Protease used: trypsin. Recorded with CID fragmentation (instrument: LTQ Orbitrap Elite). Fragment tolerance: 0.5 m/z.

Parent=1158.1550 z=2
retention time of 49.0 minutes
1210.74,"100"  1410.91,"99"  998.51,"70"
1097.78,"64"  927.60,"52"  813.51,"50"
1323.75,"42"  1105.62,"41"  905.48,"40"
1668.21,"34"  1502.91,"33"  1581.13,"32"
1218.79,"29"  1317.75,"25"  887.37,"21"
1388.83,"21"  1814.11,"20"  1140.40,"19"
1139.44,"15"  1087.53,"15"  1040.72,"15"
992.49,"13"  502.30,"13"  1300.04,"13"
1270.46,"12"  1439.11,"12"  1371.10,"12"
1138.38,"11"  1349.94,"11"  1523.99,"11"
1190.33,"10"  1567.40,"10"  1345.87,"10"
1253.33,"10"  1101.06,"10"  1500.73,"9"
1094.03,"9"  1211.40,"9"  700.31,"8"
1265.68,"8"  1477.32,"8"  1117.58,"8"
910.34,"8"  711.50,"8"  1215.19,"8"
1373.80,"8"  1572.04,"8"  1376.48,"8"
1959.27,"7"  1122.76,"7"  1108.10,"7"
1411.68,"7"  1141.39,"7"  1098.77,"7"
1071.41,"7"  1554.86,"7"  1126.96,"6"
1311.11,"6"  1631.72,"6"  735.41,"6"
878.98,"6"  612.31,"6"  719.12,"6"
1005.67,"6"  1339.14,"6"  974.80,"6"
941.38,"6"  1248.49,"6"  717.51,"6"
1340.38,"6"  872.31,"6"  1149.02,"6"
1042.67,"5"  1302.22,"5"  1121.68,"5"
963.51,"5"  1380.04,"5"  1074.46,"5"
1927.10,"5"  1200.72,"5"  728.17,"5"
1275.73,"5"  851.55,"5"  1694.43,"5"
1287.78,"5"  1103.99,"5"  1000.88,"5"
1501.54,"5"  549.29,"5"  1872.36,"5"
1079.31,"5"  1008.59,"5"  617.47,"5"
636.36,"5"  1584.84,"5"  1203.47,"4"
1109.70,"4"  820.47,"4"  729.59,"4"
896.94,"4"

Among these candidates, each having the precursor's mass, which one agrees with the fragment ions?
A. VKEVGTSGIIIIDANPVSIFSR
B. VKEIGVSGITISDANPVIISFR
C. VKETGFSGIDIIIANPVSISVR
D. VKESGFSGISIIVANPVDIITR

The answer is D.

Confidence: firm
Explained peaks:
* 502.30 = y(4)
* 617.47 = y(5)
* 717.51 = b(7)-H2O
* 735.41 = b(7)
* 813.51 = y(7)
* 887.37 = b(9)-H2O
* 905.48 = b(9)
* 927.60 = y(8)
* 992.49 = b(10)
* 998.51 = y(9)
* 1087.53 = b(11)-H2O
* 1097.78 = y(10)
* 1098.77 = y(10) 13C
* 1105.62 = b(11)
* 1200.72 = b(12)-H2O
* 1210.74 = y(11)
* 1218.79 = b(12)
* 1317.75 = b(13)
* 1323.75 = y(12)
* 1388.83 = b(14)
* 1410.91 = y(13)
* 1502.91 = b(15)
* 1523.99 = y(14)
* 1581.13 = y(15)
* 1668.21 = y(16)
* 1814.11 = b(18)
* 1927.10 = b(19)
* 1959.27 = y(19)